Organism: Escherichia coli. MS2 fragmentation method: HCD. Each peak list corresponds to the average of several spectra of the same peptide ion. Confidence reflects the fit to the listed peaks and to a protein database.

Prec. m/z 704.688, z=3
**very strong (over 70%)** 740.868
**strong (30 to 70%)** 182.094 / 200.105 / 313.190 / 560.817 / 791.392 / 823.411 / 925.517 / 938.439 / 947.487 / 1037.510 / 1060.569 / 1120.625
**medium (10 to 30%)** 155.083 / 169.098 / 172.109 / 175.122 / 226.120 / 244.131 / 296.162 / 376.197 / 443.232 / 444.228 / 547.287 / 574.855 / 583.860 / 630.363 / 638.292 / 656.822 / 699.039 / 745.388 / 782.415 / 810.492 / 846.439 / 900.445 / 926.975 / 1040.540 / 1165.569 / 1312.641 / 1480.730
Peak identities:
ion	m/z
y1 +R	175.122
y3 +NS	376.197
y5 +FD	638.292
y7 +GK	823.411
y8 +D	938.439
y9 +V	1037.510
y10 +Q	1165.569
y11 +F	1312.641
y11^2	656.822
y13 +PA	1480.730
y13^2	740.868
y14^2 +T	791.392
y16^2 +FA	900.445
b2 +QA	200.105
b3 +I	313.190
b2-H2O	182.094
b3-NH3	296.162
b4-NH3	443.232
a2	172.109
internal-PA	169.098
internal-PAFQ	444.228
ID: QAIFATPAFQVDGKFDNSR (99%)
Explained intensity: 57%; Backbone bonds with an ion: 12 of 18; Protein's organism: Escherichia coli